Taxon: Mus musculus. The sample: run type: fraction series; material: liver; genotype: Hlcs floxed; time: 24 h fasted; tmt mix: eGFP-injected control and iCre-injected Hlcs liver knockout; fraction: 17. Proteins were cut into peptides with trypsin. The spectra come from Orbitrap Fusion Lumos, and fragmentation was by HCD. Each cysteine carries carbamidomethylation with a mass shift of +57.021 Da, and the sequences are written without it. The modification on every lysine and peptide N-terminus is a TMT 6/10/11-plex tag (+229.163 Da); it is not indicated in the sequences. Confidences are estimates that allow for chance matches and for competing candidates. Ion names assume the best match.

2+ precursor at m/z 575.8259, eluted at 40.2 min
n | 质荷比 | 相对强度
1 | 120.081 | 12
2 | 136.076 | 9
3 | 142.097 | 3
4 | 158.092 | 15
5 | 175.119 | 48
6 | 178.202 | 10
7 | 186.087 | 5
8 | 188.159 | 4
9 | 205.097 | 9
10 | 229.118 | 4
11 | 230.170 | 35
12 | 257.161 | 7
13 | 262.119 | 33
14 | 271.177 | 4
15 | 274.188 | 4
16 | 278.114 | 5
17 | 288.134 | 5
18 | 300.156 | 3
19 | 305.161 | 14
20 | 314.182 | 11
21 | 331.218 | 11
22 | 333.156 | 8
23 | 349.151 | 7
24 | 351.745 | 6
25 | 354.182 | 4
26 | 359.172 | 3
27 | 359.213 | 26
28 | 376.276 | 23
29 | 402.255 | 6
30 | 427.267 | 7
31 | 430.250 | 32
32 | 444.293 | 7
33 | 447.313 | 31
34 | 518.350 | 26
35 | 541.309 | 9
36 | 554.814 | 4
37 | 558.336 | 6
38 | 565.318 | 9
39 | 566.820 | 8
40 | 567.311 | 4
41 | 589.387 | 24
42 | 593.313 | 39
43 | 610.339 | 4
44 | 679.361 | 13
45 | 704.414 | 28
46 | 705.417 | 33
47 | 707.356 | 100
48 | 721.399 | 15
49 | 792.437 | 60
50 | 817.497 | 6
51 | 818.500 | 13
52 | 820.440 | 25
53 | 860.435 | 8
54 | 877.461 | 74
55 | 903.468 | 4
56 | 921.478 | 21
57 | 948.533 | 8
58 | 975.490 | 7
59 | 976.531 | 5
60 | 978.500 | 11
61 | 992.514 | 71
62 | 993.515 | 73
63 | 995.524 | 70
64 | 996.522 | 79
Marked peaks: y1 175.119, y2 274.188, y4 444.293, y5 558.336, y6 721.399, y7 792.437, b1 359.213, b2 430.250, b3 593.313, b4 707.356, b5 820.440, b6 877.461, b7 976.531, y1-17 158.092, y2-17 257.161, y3-17 314.182, y4-17 427.267, y5-17 541.309, b6-17 860.435, a1 331.218, a2 402.255, a3 565.318, a4 679.361, a7 948.533, precursor-18^2+ 566.820, precursor-17^2+ 567.311, int YN 278.114, int AYN 349.151, immonium Y 136.076, tag ion 230.170
Interpretation: EAYNLGVR (0.99)
Molecular formula: C48[13C]4H84N13[15N]O15; Calculated mass: 1149.6345 Da; Bonds covered: 7 of 7; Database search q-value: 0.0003; Source protein: Betaine--homocysteine S-methyltransferase 1 (Bhmt, O35490); Position in protein: 287-294; Organism: Mus musculus